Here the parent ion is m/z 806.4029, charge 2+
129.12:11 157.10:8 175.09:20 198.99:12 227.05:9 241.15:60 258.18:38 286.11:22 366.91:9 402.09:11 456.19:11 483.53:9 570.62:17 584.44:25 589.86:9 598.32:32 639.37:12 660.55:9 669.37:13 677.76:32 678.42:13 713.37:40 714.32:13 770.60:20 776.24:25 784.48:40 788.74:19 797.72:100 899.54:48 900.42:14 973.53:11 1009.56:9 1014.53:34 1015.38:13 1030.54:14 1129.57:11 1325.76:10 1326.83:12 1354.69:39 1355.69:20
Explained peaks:
y1 +R	175.09
y6	639.37
y8 +LF	899.54
y9 +D	1014.53
y10 +D	1129.57
y12 +PQ	1354.69
y12^2+	677.76
b2 +TR	258.18
b5 +PQD	598.32
b6 +D	713.37
b8 +LF	973.53
b9 +G	1030.54
b10^2+ +H	584.44
y1-H2O	157.10
b2-NH3	241.15
precursor-H2O^2+	797.72
b6 isotope	714.32
y8 isotope	900.42
y9 isotope	1015.38
y12 isotope	1355.69
Rank 1: TRPQDDLFGHVNGR
How sure: 99%
Other possibilities: n/a
Mods: none; Calculated monoisotopic mass: 1610.7914 Da; Error: -0.1 ppm; Backbone bonds with an ion: 8 of 13; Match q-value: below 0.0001; Protein match: PgPepO oligopeptidase Metallo peptidase MEROPS family M13 (MSMEI_0227, I7FCS2); Taxon: Mycolicibacterium smegmatis; Order not fixed by the main ion series: T1-R2, P3-Q4, L7-F8, V11-G13

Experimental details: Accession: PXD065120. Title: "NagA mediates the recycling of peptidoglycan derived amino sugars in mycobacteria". In terms of species, the sample is from Mycolicibacterium smegmatis. Enzymatic digestion was performed using trypsin. Instrument = Orbitrap Fusion. Expect fragment mass errors of up to 0.5 m/z.